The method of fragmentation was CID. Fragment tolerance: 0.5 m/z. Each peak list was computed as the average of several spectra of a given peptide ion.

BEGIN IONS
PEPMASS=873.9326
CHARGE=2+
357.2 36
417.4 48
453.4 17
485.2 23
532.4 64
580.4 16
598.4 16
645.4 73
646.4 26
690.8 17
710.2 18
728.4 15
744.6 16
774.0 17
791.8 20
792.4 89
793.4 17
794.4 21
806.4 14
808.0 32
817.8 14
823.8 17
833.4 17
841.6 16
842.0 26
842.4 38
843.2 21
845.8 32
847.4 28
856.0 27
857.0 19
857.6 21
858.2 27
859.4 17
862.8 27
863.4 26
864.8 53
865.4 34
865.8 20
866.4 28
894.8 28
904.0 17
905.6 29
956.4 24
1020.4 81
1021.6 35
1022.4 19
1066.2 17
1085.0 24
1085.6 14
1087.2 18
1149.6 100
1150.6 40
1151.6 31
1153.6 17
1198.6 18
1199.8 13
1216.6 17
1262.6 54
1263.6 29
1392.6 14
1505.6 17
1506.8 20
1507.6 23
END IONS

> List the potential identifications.
LQNEIEDLM[+15.9949]LDLER (confidence 99%)

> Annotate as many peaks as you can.
y3 = 417.4; y7++ = 453.4; b4 = 485.2; y4 = 532.4; b5-H2O = 580.4; b5 = 598.4; y5 = 645.4; y5 isotope = 646.4; b6-NH3 = 710.2; y6 = 792.4; y6 isotope = 793.4; b7 = 842.4; precursor-H2O++ = 864.8; y7 = 905.6; y8 = 1020.4; y8 isotope = 1021.6; b9-NH3 = 1085.6; y9 = 1149.6; y9 isotope = 1150.6; b10-NH3 = 1198.6; y10 = 1262.6; y10 isotope = 1263.6; y12 = 1505.6

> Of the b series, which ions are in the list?
b4, b5 and b7.

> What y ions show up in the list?
y3, y4, y5, y6, y7, y8, y9, y10 and y12.

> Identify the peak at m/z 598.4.
m/z 598.4 = b5; the first 5 residues (LQNEI), charge 1+.